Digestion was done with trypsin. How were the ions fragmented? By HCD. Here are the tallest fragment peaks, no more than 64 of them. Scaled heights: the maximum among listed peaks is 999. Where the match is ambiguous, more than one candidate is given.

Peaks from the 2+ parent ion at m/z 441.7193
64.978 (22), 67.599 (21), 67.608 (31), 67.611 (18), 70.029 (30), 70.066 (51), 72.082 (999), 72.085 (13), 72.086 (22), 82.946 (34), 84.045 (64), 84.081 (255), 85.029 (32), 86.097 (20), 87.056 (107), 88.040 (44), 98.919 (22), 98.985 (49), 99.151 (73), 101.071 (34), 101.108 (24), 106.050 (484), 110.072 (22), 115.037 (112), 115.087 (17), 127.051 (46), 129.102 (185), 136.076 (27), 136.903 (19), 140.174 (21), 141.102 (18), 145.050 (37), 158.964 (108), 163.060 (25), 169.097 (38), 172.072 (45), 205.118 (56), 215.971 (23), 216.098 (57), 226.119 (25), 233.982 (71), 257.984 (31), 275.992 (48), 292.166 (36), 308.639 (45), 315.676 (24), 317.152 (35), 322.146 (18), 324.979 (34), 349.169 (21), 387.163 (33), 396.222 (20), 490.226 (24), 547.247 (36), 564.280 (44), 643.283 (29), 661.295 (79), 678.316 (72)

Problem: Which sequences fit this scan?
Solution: KYSQGNVS
Probability correct: 0.90
Runners-up: none

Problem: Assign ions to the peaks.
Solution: immonium V = 72.082 | immonium Q-NH3 = 84.045 | immonium K-NH3 = 84.081 | immonium N = 87.056 | y1-H2O = 88.040 | immonium Q = 101.071 | a1 = 101.108 | y1 = 106.050 | immonium Y = 136.076 | internal GN = 172.072 | y2 = 205.118 | internal SQ = 216.098 | b2 = 292.166 | internal SQGN = 387.163 | b4-NH3 = 490.226 | b5-NH3 = 547.247 | b5 = 564.280 | b6-NH3 = 661.295 | b6 = 678.316

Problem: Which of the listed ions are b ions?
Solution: b2, b5 and b6.